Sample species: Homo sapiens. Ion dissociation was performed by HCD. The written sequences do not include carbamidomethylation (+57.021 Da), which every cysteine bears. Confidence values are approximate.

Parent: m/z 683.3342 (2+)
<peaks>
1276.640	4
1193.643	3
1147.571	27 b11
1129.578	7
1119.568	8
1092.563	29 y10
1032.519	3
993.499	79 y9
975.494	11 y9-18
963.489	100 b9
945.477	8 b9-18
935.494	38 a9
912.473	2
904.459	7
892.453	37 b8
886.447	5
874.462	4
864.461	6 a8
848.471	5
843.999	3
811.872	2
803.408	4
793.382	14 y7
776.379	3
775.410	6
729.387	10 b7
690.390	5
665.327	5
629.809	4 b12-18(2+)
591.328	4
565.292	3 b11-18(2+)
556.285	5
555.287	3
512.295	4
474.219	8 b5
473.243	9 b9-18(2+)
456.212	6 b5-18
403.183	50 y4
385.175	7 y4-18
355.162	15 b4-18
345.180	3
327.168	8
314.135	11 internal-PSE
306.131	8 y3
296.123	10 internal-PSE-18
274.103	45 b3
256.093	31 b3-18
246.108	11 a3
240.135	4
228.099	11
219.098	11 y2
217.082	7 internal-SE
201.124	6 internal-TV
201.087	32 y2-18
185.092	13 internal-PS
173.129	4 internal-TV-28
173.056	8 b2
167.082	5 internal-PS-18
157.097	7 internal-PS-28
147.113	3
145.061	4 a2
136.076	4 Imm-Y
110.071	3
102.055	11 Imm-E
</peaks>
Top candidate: DGTVTVRYAPSEA, probability 99%
Modifications: none
Chemical formula: C58H92N16O22
Monoisotopic mass: 1364.6572 Da
Matched intensity: 84%
Protein: Filamin-A (FLNA, P21333)
Protein positions: 1825-1837
Organism: Homo sapiens
Observed mass: 1364.654 Da